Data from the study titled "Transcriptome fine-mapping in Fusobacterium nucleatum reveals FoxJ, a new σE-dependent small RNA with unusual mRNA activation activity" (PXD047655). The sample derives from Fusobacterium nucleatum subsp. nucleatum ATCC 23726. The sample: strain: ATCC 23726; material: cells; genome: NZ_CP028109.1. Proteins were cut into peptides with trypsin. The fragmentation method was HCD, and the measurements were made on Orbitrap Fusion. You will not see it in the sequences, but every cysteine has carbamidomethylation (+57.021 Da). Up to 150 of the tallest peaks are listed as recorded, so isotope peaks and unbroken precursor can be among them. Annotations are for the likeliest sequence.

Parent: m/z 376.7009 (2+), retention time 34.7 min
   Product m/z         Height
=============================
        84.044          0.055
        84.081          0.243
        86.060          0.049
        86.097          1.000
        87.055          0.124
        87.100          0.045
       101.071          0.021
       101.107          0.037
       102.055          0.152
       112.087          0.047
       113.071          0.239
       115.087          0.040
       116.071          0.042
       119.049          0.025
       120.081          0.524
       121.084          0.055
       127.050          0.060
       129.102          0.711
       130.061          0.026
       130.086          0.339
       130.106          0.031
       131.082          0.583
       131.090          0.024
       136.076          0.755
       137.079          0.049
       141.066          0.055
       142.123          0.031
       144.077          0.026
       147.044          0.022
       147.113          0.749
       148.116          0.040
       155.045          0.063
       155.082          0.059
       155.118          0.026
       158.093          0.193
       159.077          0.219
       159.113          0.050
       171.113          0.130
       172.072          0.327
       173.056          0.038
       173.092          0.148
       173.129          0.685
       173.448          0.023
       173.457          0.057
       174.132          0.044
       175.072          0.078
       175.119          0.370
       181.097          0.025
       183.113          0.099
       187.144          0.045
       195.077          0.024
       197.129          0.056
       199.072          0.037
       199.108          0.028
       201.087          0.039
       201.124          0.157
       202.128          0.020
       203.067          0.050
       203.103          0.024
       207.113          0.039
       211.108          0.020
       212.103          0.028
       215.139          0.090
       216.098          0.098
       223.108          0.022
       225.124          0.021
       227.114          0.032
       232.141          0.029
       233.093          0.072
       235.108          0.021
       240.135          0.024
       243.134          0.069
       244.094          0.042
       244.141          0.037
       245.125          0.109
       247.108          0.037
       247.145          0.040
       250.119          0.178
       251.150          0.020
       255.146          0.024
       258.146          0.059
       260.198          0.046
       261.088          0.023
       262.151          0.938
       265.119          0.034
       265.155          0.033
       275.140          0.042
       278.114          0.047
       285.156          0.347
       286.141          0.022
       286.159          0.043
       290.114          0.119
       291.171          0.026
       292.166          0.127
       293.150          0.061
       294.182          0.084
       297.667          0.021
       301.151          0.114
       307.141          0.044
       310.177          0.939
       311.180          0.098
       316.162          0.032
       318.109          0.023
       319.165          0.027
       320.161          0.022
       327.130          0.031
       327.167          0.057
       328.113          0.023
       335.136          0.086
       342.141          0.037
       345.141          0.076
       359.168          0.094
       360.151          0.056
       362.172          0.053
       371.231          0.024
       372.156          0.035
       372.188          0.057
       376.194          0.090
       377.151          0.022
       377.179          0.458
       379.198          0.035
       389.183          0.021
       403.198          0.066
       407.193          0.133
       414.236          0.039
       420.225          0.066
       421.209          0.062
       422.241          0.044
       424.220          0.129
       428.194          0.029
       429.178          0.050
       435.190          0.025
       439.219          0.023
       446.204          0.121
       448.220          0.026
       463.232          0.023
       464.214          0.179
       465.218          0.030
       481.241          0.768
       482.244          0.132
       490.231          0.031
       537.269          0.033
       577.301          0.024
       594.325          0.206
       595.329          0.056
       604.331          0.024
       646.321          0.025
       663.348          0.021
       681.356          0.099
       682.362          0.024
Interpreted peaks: 147.113 y1 +K, 310.177 y2 +Y, 424.220 y3 +N, 481.241 y4 +G, 594.325 y5 +L, 297.667 y5 2+, 681.356 y6 +S, 159.077 b2 +AS, 129.102 y1-H2O, 130.086 y1-NH3, 292.166 y2-H2O, 293.150 y2-NH3, 407.193 y3-NH3, 463.232 y4-H2O, 464.214 y4-NH3, 577.301 y5-NH3, 663.348 y6-H2O, 141.066 b2-H2O, 131.082 a2, 144.077 int(GN-CO), 171.113 int(LG), 172.072 int(GN), 173.129 int(SL-CO), 183.113 int(SL-H2O), 201.124 int(SL), 240.135 int(SLG-H2O), 250.119 int(NY-CO), 258.146 int(SLG), 278.114 int(NY), 285.156 int(LGN), 335.136 int(GNY), 372.188 int(SLGN), 448.220 int(LGNY), 84.081 immonium K-NH3, 86.097 immonium L/I, 87.055 immonium N, 101.107 immonium K, 136.076 immonium Y, 87.100 immonium L/I isotope, 130.106 y1-H2O isotope, 131.090 y1-NH3 isotope, 137.079 immonium Y isotope, 148.116 y1 isotope, 174.132 int(SL-CO) isotope, 202.128 int(SL) isotope, 286.159 int(LGN) isotope, 311.180 y2 isotope, 465.218 y4-NH3 isotope, 482.244 y4 isotope, 595.329 y5 isotope, 682.362 y6 isotope
Rank 1: ASLGNYK [99%]
PTMs: none | Molecular formula: C33H53N9O11 | Matched intensity: 60% | Taxon: Fusobacterium nucleatum | Precursor neutral mass: 751.387 Da | Stretches of unproven order: none